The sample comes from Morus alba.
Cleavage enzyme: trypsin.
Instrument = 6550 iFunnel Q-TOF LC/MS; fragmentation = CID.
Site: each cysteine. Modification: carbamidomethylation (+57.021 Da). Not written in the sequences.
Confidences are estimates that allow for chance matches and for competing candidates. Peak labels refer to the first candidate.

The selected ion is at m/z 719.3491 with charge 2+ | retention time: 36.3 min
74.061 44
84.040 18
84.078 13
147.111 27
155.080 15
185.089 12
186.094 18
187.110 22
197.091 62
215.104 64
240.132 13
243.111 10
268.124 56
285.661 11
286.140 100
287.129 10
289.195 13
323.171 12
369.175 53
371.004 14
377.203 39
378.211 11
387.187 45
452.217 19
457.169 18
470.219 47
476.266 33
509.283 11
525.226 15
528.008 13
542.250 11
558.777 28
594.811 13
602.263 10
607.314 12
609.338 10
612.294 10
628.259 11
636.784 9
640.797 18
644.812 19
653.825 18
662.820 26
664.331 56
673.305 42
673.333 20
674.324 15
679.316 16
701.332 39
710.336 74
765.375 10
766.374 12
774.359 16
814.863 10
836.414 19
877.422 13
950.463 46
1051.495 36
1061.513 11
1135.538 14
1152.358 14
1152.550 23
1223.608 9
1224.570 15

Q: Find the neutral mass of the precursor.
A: 1436.684 Da, i.e. (m/z − 1.00728) × 2.

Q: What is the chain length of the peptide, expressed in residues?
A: Length: 14 residues.

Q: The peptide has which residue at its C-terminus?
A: K = lysine.

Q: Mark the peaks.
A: y1 = 147.111, y3 = 377.203, y4 = 476.266, y5 = 607.314, y6 = 664.331, y7 = 765.375, y8 = 836.414, y9 = 950.463, y10 = 1051.495, y11 = 1152.550, y12 = 1223.608, y12++ = 612.294, y13++ = 662.820, b2 = 215.104, b3 = 286.140, b4 = 387.187, b7 = 673.305, b8 = 774.359, b11 = 1061.513, y11-NH3 = 1135.538, y13-H2O++ = 653.825, b2-H2O = 197.091, b4-H2O = 369.175, b5-H2O = 470.219, a2 = 187.110, prec-H2O++ = 710.336, imm. T = 74.061

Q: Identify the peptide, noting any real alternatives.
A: (ac)-ATATTNATGMVTEK (99%)

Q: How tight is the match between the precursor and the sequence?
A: +1.3 ppm, based on a calculated m/z of 719.3481.